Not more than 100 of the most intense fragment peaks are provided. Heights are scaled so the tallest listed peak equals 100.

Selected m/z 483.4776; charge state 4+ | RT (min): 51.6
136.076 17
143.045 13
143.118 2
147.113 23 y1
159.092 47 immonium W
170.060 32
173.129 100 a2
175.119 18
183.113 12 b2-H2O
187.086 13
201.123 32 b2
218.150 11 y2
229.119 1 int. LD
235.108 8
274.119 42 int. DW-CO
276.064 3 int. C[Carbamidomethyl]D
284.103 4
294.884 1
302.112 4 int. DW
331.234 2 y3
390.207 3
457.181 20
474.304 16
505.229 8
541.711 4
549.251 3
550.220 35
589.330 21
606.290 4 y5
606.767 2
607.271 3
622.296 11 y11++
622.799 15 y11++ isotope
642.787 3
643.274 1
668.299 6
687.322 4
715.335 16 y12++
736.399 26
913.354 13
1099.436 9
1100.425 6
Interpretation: SLDWWGTRGEHC[Carbamidomethyl]DLAK
Reliability: 0.90
Monoisotopic mass: 1929.8792 Da; Precursor error: +1.1 ppm; Matched intensity: 53%; Backbone bonds with an ion: 7 of 15; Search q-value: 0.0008; Measured neutral mass: 1929.881 Da; Order taken from the database: S1-L2, D3-W4, G6-H11, C12-D13

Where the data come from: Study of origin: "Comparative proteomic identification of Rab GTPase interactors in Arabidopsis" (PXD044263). The material is from Arabidopsis thaliana. Sample details: strain: Col-0; material: roots; treatment: naphthyl acetic acid; dose: 5 µM; time: 3 days after treatment (17 days growth); medium: 0.3x Murashige and Skoog, 1% sucrose, liquid; extract: anti-GFP co-immunoprecipitation of crosslinked microsomes. Digestion protease: trypsin. Spectra were acquired on Q Exactive.